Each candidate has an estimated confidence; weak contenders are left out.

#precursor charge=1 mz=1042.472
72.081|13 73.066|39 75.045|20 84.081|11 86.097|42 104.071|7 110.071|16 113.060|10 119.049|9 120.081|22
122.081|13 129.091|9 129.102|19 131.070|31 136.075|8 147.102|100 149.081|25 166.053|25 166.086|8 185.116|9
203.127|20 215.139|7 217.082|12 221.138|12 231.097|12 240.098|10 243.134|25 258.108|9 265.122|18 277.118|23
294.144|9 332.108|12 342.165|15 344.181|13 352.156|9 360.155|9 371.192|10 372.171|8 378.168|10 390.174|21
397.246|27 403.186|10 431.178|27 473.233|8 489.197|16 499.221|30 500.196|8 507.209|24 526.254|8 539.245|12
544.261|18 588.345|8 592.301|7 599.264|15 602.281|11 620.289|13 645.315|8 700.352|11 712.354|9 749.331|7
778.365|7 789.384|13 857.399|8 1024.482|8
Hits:
#1 SEDVIFSVM[Oxidation]	confident
PTMs: oxidation on M9 | Intensity explained: 25% | Bonds covered: 7 of 8 | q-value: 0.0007 | Protein: Importin-8 (IPO8, O15397) | Protein positions: 351-359 | Organism: Homo sapiens
Fragment assignments:
72.081: Imm-V
86.097: Imm-L/I
120.081: Imm-F
166.053: y1
217.082: b2
265.122: y2
332.108: b3
352.156: y3
403.186: a4
431.178: b4
499.221: y4
526.254: b5-H2O
544.261: b5
778.365: b7
Further peaks fit a co-eluting peptide: FETEIEQF, 1+, precursor 1042.47. Ions: y1 166.086, b2 277.118, y2 294.144, b3 378.168, b4 507.209, b5 620.289, b6 749.331

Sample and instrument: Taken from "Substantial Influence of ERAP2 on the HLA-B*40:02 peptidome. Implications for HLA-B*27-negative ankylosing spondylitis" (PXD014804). The sample was sourced from Homo sapiens. Enzyme field: none; sample not digested. Mass spectrometer Q Exactive, fragmentation HCD.